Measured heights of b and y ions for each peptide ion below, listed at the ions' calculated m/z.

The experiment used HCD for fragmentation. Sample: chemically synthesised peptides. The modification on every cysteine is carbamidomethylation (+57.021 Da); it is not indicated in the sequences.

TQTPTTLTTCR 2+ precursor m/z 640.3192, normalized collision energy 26
175.119 -> I=4 (y_1)
230.114 -> I=81 (b_2)
331.161 -> I=47 (b_3)
335.150 -> I=1 (y_2)
436.197 -> I=5 (y_3)
475.242 -> I=21 (y_8^2+)
525.766 -> I=32 (y_9^2+)
537.245 -> I=15 (y_4)
589.795 -> I=2 (y_10^2+)
650.329 -> I=8 (y_5)
751.377 -> I=8 (y_6)
852.424 -> I=6 (y_7)
949.477 -> I=100 (y_8)
1050.525 -> I=44 (y_9)

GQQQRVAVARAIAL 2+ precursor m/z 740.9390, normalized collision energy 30
186.087 -> I=36 (b_2)
203.139 -> I=48 (y_2)
434.243 -> I=25 (b_8^2+)
469.762 -> I=17 (b_9^2+)
547.812 -> I=95 (b_10^2+)
583.331 -> I=28 (b_11^2+)
598.306 -> I=36 (b_5)
614.398 -> I=40 (y_6)
639.873 -> I=57 (b_12^2+)
675.392 -> I=100 (b_13^2+)
713.467 -> I=22 (y_7)
768.411 -> I=17 (b_7)
784.504 -> I=61 (y_8)
867.480 -> I=29 (b_8)
883.572 -> I=57 (y_9)

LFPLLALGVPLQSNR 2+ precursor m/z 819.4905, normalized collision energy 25
175.119 -> I=1 (y_1)
261.160 -> I=7 (b_2)
289.162 -> I=1 (y_2)
358.213 -> I=7 (b_3)
376.194 -> I=4 (y_3)
471.297 -> I=8 (b_4)
504.252 -> I=3 (y_4)
584.381 -> I=10 (b_5)
617.337 -> I=1 (y_5)
655.418 -> I=23 (b_6)
689.414 -> I=57 (y_13^2+)
714.389 -> I=84 (y_6)
762.948 -> I=4 (y_14^2+)
768.502 -> I=13 (b_7)
813.458 -> I=19 (y_7)
825.523 -> I=8 (b_8)
870.479 -> I=100 (y_8)
924.592 -> I=10 (b_9)
983.563 -> I=44 (y_9)
1054.600 -> I=49 (y_10)
1167.684 -> I=22 (y_11)
1280.769 -> I=3 (y_12)
1377.821 -> I=12 (y_13)

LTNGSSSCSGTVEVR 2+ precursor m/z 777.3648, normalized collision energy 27
215.139 -> I=19 (b_2)
274.187 -> I=43 (y_2)
403.230 -> I=22 (y_3)
502.298 -> I=22 (y_4)
660.367 -> I=25 (y_6)
670.299 -> I=56 (y_13^2+)
747.400 -> I=46 (y_7)
807.330 -> I=27 (b_8)
907.430 -> I=51 (y_8)
994.462 -> I=89 (y_9)
1081.494 -> I=100 (y_10)
1168.526 -> I=41 (y_11)
1225.548 -> I=77 (y_12)
1280.542 -> I=49 (b_13)
1339.591 -> I=29 (y_13)

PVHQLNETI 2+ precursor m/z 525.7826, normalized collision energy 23
132.102 -> I=23 (y_1)
197.128 -> I=2 (b_2)
233.150 -> I=37 (y_2)
334.187 -> I=5 (b_3)
345.190 -> I=4 (b_6^2+)
362.192 -> I=3 (y_3)
409.711 -> I=38 (b_7^2+)
460.235 -> I=100 (b_8^2+)
462.246 -> I=8 (b_4)
476.235 -> I=6 (y_4)
575.330 -> I=16 (b_5)
589.319 -> I=2 (y_5)
689.373 -> I=14 (b_6)
717.378 -> I=2 (y_6)
818.416 -> I=53 (b_7)
854.437 -> I=2 (y_7)
919.463 -> I=32 (b_8)

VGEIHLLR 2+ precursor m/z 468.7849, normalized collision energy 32
157.097 -> I=25 (b_2)
175.119 -> I=22 (y_1)
269.677 -> I=51 (y_4^2+)
286.140 -> I=39 (b_3)
288.203 -> I=18 (y_2)
325.187 -> I=1 (b_6^2+)
326.219 -> I=30 (y_5^2+)
381.729 -> I=17 (b_7^2+)
390.740 -> I=8 (y_6^2+)
399.224 -> I=2 (b_4)
401.287 -> I=45 (y_3)
419.251 -> I=78 (y_7^2+)
536.283 -> I=6 (b_5)
538.346 -> I=100 (y_4)
649.367 -> I=3 (b_6)
651.430 -> I=37 (y_5)
762.451 -> I=3 (b_7)
780.473 -> I=18 (y_6)
837.494 -> I=61 (y_7)

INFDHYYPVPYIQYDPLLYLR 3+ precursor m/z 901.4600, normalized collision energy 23
175.119 -> I=5 (y_1)
228.134 -> I=1 (b_2)
288.203 -> I=6 (y_2)
387.747 -> I=7 (y_6^2+)
451.266 -> I=11 (y_3)
525.738 -> I=9 (b_8^2+)
564.350 -> I=2 (y_4)
575.272 -> I=5 (b_9^2+)
590.822 -> I=6 (y_9^2+)
623.798 -> I=16 (b_10^2+)
647.364 -> I=8 (y_10^2+)
705.330 -> I=18 (b_11^2+)
761.872 -> I=12 (b_12^2+)
774.487 -> I=32 (y_6)
777.422 -> I=100 (y_12^2+)
790.352 -> I=5 (b_6)
825.901 -> I=15 (b_13^2+)
875.482 -> I=4 (y_14^2+)
889.514 -> I=31 (y_7)
907.433 -> I=8 (b_14^2+)
953.415 -> I=18 (b_7)
964.946 -> I=4 (b_15^2+)
1050.468 -> I=2 (b_8)
1052.578 -> I=47 (y_8)
1126.557 -> I=2 (b_18^2+)
1149.536 -> I=84 (b_9)
1164.589 -> I=2 (y_18^2+)
1180.636 -> I=31 (y_9)
1293.720 -> I=9 (y_10)
1409.652 -> I=10 (b_11)
1522.737 -> I=6 (b_12)
1553.836 -> I=5 (y_12)